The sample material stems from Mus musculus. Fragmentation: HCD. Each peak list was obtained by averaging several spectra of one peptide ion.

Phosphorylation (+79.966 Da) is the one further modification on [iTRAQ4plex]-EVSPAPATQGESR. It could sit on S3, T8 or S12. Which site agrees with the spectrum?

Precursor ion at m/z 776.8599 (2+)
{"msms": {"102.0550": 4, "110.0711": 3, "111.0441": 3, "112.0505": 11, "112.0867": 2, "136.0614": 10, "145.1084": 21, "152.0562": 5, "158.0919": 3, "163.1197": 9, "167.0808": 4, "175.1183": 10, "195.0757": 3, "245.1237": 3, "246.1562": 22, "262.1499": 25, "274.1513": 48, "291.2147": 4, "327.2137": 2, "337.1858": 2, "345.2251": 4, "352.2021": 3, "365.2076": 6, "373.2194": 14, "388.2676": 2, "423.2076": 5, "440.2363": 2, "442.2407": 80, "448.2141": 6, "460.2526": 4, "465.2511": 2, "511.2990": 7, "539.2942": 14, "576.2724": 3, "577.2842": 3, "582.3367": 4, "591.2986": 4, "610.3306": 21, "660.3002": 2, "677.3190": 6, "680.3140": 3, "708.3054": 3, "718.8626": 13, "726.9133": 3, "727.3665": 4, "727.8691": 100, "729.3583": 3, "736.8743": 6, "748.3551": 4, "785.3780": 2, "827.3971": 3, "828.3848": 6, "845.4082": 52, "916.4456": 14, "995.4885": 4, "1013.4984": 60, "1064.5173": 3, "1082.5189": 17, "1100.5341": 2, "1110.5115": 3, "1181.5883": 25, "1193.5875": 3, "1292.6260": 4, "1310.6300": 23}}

Judged by y8+ at 845.4082, y9+ at 916.4456 and y10+ at 1013.4984, the fit is to S3 and not to T8. There is a fit between y2+ at 262.1499, y8+ at 845.4082 and y10+ at 1013.4984 and S3, and none between y2+ at 262.1499, y8+ at 845.4082 and y10+ at 1013.4984 and S12. The site of modification is S3; the peptide is [iTRAQ4plex]-EVS[Phospho]PAPATQGESR.

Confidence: 0.99
Identified fragments: 175.1183 [y1+] | 262.1499 [y2+] | 448.2141 [y4+] | 576.2724 [y5+] | 677.3190 [y6+] | 748.3551 [y7+] | 845.4082 [y8+] | 423.2076 [y8++] | 916.4456 [y9+] | 1013.4984 [y10+] | 274.1513 [b1+] | 373.2194 [b2+] | 708.3054 [b5+] | 158.0919 [y1-NH3+] | 245.1237 [y2-NH3+] | 827.3971 [y8-H2O+] | 828.3848 [y8-NH3+] | 995.4885 [y10-H2O+] | 1082.5189 [y11-H3PO4+] | 1181.5883 [y12-H3PO4+] | 591.2986 [y12-H3PO4++] | 442.2407 [b3-H3PO4+] | 539.2942 [b4-H3PO4+] | 610.3306 [b5-H3PO4+] | 1193.5875 [b11-H3PO4+] | 246.1562 [a1+] | 345.2251 [a2+] | 680.3140 [a5+] | 727.8691 [p-H3PO4++] | 337.1858 [internal PAPA] | 102.0550 [immonium E] | 112.0867 [immonium R-NH3] | 145.1084 [intact tag] | 577.2842 [y5+ M+1]